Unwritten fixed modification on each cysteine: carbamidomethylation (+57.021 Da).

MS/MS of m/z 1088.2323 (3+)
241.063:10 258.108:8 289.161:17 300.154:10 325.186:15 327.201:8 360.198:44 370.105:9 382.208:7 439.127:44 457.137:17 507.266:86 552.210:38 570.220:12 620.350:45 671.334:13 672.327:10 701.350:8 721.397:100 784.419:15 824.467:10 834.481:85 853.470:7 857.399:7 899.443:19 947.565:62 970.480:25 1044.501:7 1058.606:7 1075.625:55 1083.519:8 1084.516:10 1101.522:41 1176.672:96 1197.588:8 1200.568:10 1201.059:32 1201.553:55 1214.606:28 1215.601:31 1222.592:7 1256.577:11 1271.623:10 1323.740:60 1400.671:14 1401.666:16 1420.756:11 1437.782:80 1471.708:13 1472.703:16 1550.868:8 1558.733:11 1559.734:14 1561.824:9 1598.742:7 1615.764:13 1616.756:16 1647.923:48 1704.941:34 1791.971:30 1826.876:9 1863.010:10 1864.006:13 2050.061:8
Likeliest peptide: IANDKELDAMLGEASGPINFTQLLTLFANR - 0.99
Mods: none
Chemical formula: C144H232N38O46S
Monoisotopic mass: 3261.6704 Da
Matched intensity: 80%
Cleavages seen: 23 of 29
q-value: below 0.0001
From protein: Myosin regulatory light chain 2 (Mlc2, P18432)
Location: 110-139
Residues the ladder does not order: I1-E6, N29-R30
Interpreted peaks:
- 258.108: int. GEA
- 289.161: y2
- 300.154: int. LDA
- 325.186: int. PIN
- 360.198: y3
- 382.208: int. GPIN
- 507.266: y4
- 620.350: y5
- 671.334: b6
- 721.397: y6
- 784.419: b7
- 824.467: y14²⁺
- 834.481: y7
- 899.443: b8
- 947.565: y8
- 970.480: b9
- 1058.606: y9-NH3
- 1075.625: y9
- 1083.519: b10-H2O
- 1084.516: b10-H2O iso1
- 1101.522: b10
- 1176.672: y10
- 1197.588: b11-NH3
- 1214.606: b11
- 1215.601: b11 iso1
- 1271.623: b12
- 1323.740: y11
- 1400.671: b13
- 1401.666: b13 iso1
- 1420.756: y12-NH3
- 1437.782: y12
- 1471.708: b14
- 1472.703: b14 iso1
- 1550.868: y13
- 1558.733: b15
- 1559.734: b15 iso1
- 1598.742: b16-NH3
- 1615.764: b16
- 1616.756: b16 iso1
- 1647.923: y14
- 1704.941: y15
- 1791.971: y16
- 1863.010: y17
- 1864.006: y17 iso1

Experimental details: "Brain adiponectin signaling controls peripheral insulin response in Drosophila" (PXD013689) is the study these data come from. The sample derives from Drosophila melanogaster. Recorded for this sample: material: whole larvae lysate; extract: anti-Myc immunoprecipitation. Peptides were produced with trypsin as the protease. The instrument used was Q Exactive.